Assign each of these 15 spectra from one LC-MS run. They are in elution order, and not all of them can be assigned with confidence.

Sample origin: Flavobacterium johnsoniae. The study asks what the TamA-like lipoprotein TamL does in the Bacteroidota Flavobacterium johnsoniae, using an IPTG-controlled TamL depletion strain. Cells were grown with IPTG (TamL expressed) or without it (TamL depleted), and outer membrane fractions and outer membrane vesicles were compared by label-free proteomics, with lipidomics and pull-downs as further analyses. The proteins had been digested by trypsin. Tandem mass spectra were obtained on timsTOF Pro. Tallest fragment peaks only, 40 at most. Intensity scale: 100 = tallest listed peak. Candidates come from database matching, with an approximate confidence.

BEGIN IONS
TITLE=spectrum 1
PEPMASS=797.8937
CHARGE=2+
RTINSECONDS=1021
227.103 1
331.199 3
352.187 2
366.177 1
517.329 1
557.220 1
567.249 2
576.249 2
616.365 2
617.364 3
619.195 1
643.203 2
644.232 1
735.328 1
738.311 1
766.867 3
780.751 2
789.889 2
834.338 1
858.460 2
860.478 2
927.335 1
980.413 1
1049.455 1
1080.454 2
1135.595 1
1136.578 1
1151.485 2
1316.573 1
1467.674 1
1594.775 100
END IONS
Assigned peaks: 331.20 y(3) +SPK, 616.37 y(6) +TAL, 858.46 y(8) +NQ, 1135.60 y(10) +NY, 1080.45 b(9), 1151.49 b(10) +A, 576.25 b(10)²⁺, 227.10 b(2)-NH3, 557.22 b(5)-NH3, 834.34 b(7)-NH3, 567.25 b(10)-H2O²⁺
Call: KDTDNYNQTALSPK, strong

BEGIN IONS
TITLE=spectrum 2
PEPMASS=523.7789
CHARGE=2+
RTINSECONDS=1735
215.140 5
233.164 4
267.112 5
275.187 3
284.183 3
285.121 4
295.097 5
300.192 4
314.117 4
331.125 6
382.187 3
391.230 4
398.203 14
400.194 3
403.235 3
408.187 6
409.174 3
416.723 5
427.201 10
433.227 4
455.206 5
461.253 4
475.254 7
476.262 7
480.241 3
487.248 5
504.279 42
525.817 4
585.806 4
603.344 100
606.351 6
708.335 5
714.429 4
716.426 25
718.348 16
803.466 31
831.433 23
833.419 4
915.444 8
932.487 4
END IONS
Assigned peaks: 403.24 y(3) +EVR, 504.28 y(4) +T, 603.34 y(5) +V, 716.43 y(6) +I, 803.47 y(7) +S, 331.13 b(3) +ENS, 487.25 y(4)-NH3, 300.19 SIV internal
Call: ENSIVTEVR, very strong

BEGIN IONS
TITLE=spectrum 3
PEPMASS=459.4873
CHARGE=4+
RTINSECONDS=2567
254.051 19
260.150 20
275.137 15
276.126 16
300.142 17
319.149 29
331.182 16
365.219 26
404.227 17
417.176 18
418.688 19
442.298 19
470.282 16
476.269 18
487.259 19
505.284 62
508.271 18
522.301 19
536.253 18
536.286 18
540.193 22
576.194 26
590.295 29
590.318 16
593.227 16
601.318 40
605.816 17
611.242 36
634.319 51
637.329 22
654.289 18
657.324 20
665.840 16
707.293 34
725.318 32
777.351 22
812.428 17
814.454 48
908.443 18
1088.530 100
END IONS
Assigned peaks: 365.22 y(3) +AFK, 814.45 y(7), 1088.53 y(9) +C(cam)N, 601.32 y(10)²⁺ +I, 665.84 y(11)²⁺ +E, 404.23 b(4), 505.28 b(5) +T, 634.32 b(6) +E, 536.25 y(9)-NH3²⁺, 657.32 y(11)-NH3²⁺, 487.26 b(5)-H2O
Call: KAFGTEIC(cam)NHQAIAFK, strong

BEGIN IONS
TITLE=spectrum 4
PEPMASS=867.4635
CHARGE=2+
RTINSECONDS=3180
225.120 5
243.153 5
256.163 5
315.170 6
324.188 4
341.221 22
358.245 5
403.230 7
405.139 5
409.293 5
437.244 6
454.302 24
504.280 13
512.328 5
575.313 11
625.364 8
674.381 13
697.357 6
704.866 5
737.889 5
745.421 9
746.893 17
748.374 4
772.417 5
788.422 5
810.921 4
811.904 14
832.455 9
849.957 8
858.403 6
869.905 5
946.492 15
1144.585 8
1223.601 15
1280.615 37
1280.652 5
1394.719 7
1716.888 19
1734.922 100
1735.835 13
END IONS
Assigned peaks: 403.23 y(4), 504.28 y(5) +T, 575.31 y(6) +A, 674.38 y(7) +V, 745.42 y(8) +A, 832.46 y(9) +S, 946.49 y(10) +N, 1223.60 y(12) +NY, 1280.62 y(13) +G, 697.36 y(14)²⁺ +I, 746.89 y(15)²⁺ +V, 810.92 y(16)²⁺ +Q, 341.22 b(3) +LQV, 454.30 b(4) +I, 625.36 b(6) +GN, 788.42 b(7) +Y, 315.17 y(3)-NH3, 737.89 y(15)-H2O²⁺, 225.12 b(2)-NH3, 324.19 b(3)-NH3
Call: LQVIGNYNSAVATAQGK, very strong

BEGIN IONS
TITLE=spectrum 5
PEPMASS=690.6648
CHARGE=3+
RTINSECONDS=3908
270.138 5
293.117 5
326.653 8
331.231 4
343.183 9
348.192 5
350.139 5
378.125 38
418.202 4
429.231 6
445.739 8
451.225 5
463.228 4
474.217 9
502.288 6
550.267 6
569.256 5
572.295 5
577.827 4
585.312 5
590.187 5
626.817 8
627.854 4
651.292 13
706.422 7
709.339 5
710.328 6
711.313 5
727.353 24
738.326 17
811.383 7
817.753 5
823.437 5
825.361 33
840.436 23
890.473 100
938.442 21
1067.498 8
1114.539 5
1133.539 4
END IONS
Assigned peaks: 651.29 y(6), 738.33 y(7) +S, 825.36 y(8) +S, 938.44 y(9) +L, 727.35 b(7), 840.44 b(8) +I, 709.34 b(7)-H2O, 710.33 b(7)-NH3, 1114.54 b(10)-H2O, 348.19 AIY internal
Call: QWAQAAAIYELSSSNSESK, strong

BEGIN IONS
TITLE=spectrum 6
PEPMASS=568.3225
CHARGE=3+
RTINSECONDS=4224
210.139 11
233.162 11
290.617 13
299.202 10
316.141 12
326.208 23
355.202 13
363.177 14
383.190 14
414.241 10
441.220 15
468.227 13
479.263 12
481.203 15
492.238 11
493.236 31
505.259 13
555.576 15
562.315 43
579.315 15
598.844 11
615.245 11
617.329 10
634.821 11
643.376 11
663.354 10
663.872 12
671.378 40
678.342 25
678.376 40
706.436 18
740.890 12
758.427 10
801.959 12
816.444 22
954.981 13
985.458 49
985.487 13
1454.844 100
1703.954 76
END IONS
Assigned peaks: 579.32 y(5), 678.38 y(6) +V, 671.38 y(12)²⁺, 1454.84 y(13) +I, 562.32 parent-H2O³⁺, 479.26 DIIH internal
Call: TFIGKDIIHVAVFDK, strong

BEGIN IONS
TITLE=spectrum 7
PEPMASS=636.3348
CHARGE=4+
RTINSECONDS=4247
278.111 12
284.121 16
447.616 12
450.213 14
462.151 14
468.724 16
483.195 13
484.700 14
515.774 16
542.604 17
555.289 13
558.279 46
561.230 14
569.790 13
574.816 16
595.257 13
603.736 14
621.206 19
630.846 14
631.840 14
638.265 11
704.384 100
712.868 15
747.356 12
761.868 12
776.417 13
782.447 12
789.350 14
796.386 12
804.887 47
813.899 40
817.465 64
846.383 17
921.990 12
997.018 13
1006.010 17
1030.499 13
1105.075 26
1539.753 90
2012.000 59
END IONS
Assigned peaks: 704.38 y(6), 817.47 y(7) +I, 712.87 b(13)²⁺, 1539.75 b(14) +D, 813.90 b(15)²⁺ +S, 515.77 b(10)-H2O²⁺, 761.87 b(14)-NH3²⁺, 804.89 b(15)-H2O²⁺
Call: RIGEVPGTHTVNYDSVIDSIEIK, weak

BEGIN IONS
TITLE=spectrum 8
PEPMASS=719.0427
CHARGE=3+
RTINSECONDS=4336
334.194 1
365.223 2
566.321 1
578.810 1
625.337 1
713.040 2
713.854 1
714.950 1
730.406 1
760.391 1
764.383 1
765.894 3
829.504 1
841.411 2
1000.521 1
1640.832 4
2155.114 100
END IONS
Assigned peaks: 625.34 y(5), 841.41 y(7) +TD, 713.85 y(12)²⁺, 764.38 y(13)²⁺ +T, 1640.83 y(14) +I, 1000.52 b(10), 765.89 b(14)²⁺, 713.04 parent-H2O³⁺, 2155.11 parent
Call: SADKIITVGDKWTDFMISK, strong

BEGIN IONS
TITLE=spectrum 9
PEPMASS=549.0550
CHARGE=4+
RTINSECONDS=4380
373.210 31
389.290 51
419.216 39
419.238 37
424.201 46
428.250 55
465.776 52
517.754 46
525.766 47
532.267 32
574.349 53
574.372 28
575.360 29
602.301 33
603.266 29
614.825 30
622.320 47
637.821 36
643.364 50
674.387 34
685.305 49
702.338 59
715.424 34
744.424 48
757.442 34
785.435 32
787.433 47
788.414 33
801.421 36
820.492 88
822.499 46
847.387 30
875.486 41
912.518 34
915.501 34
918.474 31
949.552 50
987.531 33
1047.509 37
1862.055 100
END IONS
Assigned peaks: 574.35 y(5), 820.49 y(7) +FV, 1862.06 y(17), 1047.51 b(10), 465.78 y(8)-H2O²⁺, 614.83 b(12)-NH3²⁺, 801.42 b(15)-H2O²⁺, 428.25 ADKL internal
Call: VTMLSGDKTNVVQFVADKLK, weak

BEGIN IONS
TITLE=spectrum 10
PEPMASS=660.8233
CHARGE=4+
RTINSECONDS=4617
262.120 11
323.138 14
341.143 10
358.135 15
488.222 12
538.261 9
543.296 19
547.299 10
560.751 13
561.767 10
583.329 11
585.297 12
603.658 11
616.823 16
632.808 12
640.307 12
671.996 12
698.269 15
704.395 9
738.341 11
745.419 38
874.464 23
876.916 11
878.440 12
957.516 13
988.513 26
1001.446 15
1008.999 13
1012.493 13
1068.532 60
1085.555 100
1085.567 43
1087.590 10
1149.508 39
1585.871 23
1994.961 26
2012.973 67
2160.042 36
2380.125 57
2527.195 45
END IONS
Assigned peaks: 745.42 y(6), 874.46 y(7) +E, 988.51 y(8) +N, 1085.56 y(9) +P, 616.82 y(10)²⁺ +F, 2012.97 y(16), 2160.04 y(17) +F, 2380.13 y(19) +GY, 2527.20 y(20) +F, 1068.53 y(9)-NH3, 1994.96 y(16)-H2O, 1001.45 b(8)-NH3, 262.12 NF internal, 358.14 NEN internal
Call: LFGYFENFKDFFPNENNELKK, strong

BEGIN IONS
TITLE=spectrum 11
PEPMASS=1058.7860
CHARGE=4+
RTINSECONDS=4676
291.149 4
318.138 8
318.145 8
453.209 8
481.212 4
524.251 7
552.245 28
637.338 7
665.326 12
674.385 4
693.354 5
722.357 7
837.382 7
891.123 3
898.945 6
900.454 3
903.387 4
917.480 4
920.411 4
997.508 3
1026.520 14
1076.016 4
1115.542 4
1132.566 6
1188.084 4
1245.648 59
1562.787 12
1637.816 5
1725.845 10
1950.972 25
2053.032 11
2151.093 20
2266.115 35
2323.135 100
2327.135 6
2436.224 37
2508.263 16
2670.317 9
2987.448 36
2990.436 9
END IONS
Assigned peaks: 898.95 y(17)²⁺, 1950.97 y(19) +PG, 1026.52 y(20)²⁺ +T, 2151.09 y(21) +V, 2266.12 y(22) +D, 2323.14 y(23) +G, 2670.32 y(26) +YAI, 2987.45 y(29) +PGY, 674.39 b(6), 917.48 b(8) +NE, 1132.57 b(10) +TN, 1245.65 b(11) +I, 1562.79 b(14) +PGY, 1725.85 b(15) +Y, 2436.22 b(23), 900.45 b(8)-NH3, 1115.54 b(10)-NH3, 318.15 PGY internal, 481.21 PGYY internal, 552.25 PGYYA internal, 665.33 PGYYAI internal
Call: ILVNAYNETNIPGYYAIGDVTPGQALAHVASAEGINC(cam)VEK, strong

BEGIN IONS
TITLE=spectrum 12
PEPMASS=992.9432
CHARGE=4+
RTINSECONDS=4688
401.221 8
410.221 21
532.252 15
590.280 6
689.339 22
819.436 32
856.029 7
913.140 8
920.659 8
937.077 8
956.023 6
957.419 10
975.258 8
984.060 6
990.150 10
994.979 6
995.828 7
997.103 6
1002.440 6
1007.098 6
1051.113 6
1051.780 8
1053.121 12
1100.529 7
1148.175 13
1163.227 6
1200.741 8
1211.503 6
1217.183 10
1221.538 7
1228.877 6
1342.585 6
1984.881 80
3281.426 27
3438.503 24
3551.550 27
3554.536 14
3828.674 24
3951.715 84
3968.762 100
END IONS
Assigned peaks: 819.44 y(7), 410.22 y(7)²⁺, 1002.44 y(25)³⁺, 3281.43 y(27) +FE, 3551.55 y(30) +NGV, 920.66 y(31)⁴⁺ +Q, 957.42 y(32)⁴⁺ +F, 532.25 b(5), 401.22 y(7)-H2O²⁺, 1984.88 parent²⁺, 3968.76 parent
Call: AAFQNGVFESNDDNC(cam)LMHHLDFPFNDNPATLDFR, weak

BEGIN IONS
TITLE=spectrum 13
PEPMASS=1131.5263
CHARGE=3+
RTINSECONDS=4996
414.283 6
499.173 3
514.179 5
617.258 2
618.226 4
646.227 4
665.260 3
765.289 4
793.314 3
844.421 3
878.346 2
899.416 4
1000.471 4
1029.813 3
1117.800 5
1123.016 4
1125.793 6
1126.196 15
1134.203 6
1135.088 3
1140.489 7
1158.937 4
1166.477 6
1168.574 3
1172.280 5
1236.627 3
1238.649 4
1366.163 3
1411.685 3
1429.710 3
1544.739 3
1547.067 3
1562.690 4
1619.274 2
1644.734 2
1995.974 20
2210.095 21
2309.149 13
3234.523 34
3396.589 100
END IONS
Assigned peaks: 1995.97 y(17), 2210.10 y(19) +LT, 2309.15 y(20) +V, 1236.63 y(21)²⁺ +Y, 3234.52 y(27), 793.31 b(7), 1644.73 y(28)-NH3²⁺, 1166.48 b(10)-NH3
Call: SAFDDQEQYVLTSLGQNFVHYTMNELNTK, weak

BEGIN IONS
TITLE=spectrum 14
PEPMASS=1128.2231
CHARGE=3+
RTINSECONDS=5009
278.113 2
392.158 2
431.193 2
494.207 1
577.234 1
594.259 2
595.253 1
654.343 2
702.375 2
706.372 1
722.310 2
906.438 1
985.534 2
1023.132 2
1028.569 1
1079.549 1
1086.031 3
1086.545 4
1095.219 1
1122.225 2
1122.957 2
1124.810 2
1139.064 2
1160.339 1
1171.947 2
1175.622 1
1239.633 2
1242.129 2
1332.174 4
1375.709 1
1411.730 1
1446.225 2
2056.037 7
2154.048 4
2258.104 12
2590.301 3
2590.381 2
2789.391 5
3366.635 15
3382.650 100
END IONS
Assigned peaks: 1139.06 y(19)²⁺, 2590.30 y(22) +LSI, 2789.39 y(24) +QA, 278.11 b(2) +NY, 392.16 b(3) +N, 594.26 b(5) +TT, 722.31 b(6) +Q, 906.44 b(8) +AL, 577.23 b(5)-NH3, 1122.23 parent-H2O³⁺, 3382.65 parent
Call: NYNTTQALSIIEAEMEATPERDEILDFIR, strong

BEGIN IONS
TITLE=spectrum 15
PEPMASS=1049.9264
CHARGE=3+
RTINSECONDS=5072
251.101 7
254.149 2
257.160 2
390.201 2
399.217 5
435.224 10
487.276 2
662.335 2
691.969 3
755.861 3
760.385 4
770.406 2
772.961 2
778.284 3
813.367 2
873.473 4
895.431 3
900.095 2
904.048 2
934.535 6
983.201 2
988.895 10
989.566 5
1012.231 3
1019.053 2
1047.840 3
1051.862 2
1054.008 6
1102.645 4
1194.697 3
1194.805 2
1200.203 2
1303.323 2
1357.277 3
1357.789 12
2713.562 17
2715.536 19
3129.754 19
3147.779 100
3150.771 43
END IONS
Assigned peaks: 772.96 y(13)²⁺, 1102.65 y(19)²⁺, 1194.70 y(21)²⁺ +IA, 2713.56 y(24) +PEV, 1357.28 y(24)²⁺, 1012.23 y(27)³⁺ +AYS, 435.22 b(4), 760.39 b(7) +PEV, 873.47 b(8) +I, 257.16 y(2)-H2O, 3147.78 parent
Call: IAYSPEVIAGNIIVYKPIENLYVSLLQK, weak